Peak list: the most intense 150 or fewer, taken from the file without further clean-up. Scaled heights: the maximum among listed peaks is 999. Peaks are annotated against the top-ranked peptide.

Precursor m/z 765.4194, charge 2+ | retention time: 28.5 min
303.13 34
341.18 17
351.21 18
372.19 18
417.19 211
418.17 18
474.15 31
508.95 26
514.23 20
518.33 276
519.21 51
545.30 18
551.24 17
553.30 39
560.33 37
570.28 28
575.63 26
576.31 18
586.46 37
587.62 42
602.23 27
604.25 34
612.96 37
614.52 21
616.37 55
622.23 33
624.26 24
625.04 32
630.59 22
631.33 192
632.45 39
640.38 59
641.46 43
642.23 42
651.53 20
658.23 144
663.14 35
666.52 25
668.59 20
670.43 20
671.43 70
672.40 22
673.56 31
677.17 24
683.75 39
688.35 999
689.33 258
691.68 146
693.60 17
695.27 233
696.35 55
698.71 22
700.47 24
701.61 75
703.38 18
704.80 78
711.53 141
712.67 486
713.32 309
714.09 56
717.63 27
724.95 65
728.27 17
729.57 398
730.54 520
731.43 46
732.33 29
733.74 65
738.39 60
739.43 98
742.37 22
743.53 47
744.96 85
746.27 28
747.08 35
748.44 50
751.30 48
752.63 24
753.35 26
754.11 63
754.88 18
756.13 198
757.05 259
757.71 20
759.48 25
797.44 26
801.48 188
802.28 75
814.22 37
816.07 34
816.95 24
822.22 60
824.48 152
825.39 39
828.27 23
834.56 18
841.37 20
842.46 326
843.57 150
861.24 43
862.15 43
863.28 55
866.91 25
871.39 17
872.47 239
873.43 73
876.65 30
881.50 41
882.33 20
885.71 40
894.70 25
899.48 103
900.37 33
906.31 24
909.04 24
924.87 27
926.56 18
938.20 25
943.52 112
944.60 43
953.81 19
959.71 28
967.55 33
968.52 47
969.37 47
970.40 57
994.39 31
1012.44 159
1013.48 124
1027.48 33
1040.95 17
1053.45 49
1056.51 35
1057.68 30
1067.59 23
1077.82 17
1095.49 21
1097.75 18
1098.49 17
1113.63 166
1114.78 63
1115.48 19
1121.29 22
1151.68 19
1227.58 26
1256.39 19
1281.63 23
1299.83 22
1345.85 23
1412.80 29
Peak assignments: 303.13: y2 +QR, 417.19: y3 +N, 518.33: y4 +T, 631.33: y5 +I, 688.35: y6 +G, 801.48: y7 +I, 872.47: y8 +A, 943.52: y9 +A, 474.15: b5, 658.23: b7 +IA, 729.57: b8 +A, 842.46: b9 +I, 899.48: b10 +G, 1012.44: b11 +I, 1113.63: b12 +T, 1227.58: b13 +N, 640.38: b7-H2O, 824.48: b9-H2O, 881.50: b10-H2O, 418.17: y3 13C, 519.21: y4 13C, 632.45: y5 13C, 689.33: y6 13C, 802.28: y7 13C, 825.39: b9-H2O 13C, 843.57: b9 13C, 873.43: y8 13C, 882.33: b10-H2O 13C, 900.37: b10 13C, 944.60: y9 13C, 1013.48: b11 13C, 1114.78: b12 13C
Peptide call: IASSDIAAIGITNQR
Assignment confidence: 99%
Elemental formula: C64H112N20O23
Precursor error: +2.2 ppm
Protein match: ATP:glycerol 3-phosphotransferase (glpK, A0ABT5UJ67)
Protein positions: 68-82
Residues whose order the peaks leave open: I1-D5, Q14-R15

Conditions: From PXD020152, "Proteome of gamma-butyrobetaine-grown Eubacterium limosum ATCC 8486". The analysed material came from Eubacterium limosum. Sample conditions: strain: ATCC 8486; genome: CP019962.1; material: cells; treatment: gamma-butyrobetaine as growth substrate; dose: 50 mM; medium: defined anaerobic low salt medium. Protein digestion was performed with trypsin. Recorded on Orbitrap Fusion. MS2 resolution: low (0.5 m/z tolerance).